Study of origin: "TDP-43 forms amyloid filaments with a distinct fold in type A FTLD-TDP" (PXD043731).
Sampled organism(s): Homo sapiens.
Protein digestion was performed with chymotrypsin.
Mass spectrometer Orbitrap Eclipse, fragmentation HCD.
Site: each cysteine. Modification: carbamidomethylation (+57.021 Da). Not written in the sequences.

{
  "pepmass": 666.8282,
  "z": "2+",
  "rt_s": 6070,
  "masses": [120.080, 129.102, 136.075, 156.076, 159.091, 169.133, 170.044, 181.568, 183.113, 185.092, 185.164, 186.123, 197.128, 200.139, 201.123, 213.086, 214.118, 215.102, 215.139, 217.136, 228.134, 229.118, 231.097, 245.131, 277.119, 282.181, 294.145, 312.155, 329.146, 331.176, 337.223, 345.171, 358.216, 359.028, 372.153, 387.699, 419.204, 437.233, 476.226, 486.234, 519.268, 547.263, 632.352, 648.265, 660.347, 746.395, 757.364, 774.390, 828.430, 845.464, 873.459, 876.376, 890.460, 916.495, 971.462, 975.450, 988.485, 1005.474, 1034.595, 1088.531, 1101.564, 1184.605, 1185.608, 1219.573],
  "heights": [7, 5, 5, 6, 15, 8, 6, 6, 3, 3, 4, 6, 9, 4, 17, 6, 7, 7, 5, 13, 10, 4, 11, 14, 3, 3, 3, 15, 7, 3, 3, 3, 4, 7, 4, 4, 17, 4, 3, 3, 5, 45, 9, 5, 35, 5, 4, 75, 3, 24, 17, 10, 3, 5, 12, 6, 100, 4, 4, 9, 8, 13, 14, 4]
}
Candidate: IMLVEVFESEH, 0.90
Modifications: none
Calculated mass: 1331.6431 Da
Intensity explained: 12%
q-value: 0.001
Organism: Homo sapiens
Specificity: one end was not made by the enzyme
Fragment ions:
b2 245.131
a2 217.136
y7 876.376
y9 1088.531
F immonium 120.080
y8 975.450
y1 156.076
y5 648.265
y3 372.153
y10 1219.573
b3 358.216